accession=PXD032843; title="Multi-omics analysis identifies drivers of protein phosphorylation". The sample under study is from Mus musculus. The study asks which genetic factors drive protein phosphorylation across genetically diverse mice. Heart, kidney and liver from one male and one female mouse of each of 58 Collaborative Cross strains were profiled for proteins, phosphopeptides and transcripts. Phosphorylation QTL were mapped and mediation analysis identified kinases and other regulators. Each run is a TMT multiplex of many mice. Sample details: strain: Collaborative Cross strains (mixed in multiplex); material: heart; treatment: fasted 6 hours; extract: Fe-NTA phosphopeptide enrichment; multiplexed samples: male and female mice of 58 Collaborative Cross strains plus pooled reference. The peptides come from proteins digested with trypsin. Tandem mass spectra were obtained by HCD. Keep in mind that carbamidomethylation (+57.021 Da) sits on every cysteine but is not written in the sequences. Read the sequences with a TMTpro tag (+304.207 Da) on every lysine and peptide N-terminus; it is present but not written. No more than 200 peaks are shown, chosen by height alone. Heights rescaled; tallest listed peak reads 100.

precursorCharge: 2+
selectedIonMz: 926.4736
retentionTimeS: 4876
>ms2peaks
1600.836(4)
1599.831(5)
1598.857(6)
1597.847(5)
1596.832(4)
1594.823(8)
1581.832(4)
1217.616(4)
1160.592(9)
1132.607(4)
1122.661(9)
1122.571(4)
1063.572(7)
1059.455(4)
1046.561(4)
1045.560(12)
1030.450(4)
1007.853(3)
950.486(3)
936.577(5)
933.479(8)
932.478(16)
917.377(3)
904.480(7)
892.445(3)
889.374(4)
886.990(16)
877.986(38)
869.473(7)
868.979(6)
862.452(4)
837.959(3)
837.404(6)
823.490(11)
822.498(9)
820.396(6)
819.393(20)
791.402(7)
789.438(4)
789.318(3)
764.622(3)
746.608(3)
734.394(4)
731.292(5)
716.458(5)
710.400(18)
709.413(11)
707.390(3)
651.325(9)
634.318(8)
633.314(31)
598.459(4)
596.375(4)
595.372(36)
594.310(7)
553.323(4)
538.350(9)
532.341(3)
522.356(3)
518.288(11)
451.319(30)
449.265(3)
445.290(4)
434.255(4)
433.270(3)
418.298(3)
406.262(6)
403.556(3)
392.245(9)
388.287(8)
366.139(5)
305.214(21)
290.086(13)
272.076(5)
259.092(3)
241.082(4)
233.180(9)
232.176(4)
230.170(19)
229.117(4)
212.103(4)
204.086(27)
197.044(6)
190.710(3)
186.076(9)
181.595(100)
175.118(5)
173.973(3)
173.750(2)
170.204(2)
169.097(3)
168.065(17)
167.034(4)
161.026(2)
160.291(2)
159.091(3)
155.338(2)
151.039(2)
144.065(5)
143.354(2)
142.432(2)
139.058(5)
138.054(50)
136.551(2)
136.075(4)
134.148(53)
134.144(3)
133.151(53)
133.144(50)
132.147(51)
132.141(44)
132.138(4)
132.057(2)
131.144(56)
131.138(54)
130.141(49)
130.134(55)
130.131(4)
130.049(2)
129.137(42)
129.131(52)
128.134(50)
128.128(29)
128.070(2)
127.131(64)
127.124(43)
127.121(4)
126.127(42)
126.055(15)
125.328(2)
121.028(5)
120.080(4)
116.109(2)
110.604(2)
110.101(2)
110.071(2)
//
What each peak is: 126.13 [reporter ion] | 127.12 [reporter ion] | 127.12 [reporter ion] | 127.13 [reporter ion] | 128.13 [reporter ion] | 128.13 [reporter ion] | 129.13 [reporter ion] | 129.14 [reporter ion] | 130.13 [reporter ion] | 130.13 [reporter ion] | 130.14 [reporter ion] | 131.14 [reporter ion] | 131.14 [reporter ion] | 132.14 [reporter ion] | 132.14 [reporter ion] | 132.15 [reporter ion] | 133.14 [reporter ion] | 133.15 [reporter ion] | 134.14 [reporter ion] | 134.15 [reporter ion] | 159.09 [W immonium] | 305.21 [intact tag] | 392.25 [b1] | 449.27 [b2] | 451.32 [y1] | 518.29 [b3-H3PO4] | 538.35 [y2] | 595.37 [y3] | 596.38 [y3 13C] | 633.31 [b4-H3PO4] | 634.32 [b4-H3PO4 13C] | 709.41 [y4] | 731.29 [b4] | 819.39 [b5-H3PO4] | 820.40 [b5-H3PO4 13C] | 822.50 [y5] | 889.37 [a5] | 917.38 [b5] | 932.48 [b6-H3PO4] | 933.48 [b6-H3PO4 13C] | 1030.45 [b6] | 1045.56 [b7-H3PO4] | 1046.56 [b7-H3PO4 13C]
Proposed sequence: SGS(+79.97)DWILNGSK [0.99]
Mods: phosphorylation on S3
Calculated monoisotopic mass: 1850.9425 Da
Explained intensity: 61%
Cleavages seen: 9 of 10
Protein: Long-chain specific acyl-CoA dehydrogenase, mitochondrial (Acadl, P51174)
Residues: 191-201
Organism: Mus musculus
Precursor neutral mass: 1850.933 Da
Order not shown by the fragments: S3-D4